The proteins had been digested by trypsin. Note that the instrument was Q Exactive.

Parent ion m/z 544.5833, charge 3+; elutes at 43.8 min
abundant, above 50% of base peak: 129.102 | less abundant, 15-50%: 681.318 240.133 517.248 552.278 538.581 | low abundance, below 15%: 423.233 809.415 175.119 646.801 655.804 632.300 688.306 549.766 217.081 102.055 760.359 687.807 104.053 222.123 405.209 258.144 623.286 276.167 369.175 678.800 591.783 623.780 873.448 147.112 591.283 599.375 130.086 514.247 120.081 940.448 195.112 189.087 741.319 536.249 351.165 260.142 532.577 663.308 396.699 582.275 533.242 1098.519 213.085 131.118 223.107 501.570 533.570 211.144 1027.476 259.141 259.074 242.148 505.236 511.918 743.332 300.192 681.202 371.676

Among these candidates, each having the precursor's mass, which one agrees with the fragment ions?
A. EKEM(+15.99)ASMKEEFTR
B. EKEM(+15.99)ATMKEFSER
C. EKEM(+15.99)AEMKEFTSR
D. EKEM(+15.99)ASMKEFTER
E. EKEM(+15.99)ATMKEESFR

Option A.

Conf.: very high, 99%
Fragment ions:
ion	m/z
a1	102.055
immonium M	104.053
immonium F	120.081
y1	175.119
b2-H2O	240.133
b2	258.144
y2-NH3	259.141
internal-MK	260.142
y2	276.167
b3-H2O	369.175
y6-NH3 2+	396.699
y6 2+	405.209
y3	423.233
y12 3+	501.570
y8-H2O 2+	505.236
y8 2+	514.247
precursor-H2O 3+	538.581
y9 2+	549.766
y4	552.278
y10-CH4SO 2+	591.283
y10-CH4SO 2+ 13C	591.783
y10 2+	623.286
y11-CH4SO 2+	655.804
y5-H2O	663.308
b11 2+	678.800
y5	681.318
y11 2+	687.807
y11 2+ 13C	688.306
y12-NH3 2+	743.332
y6	809.415
y7	940.448
y8	1027.476
y9	1098.519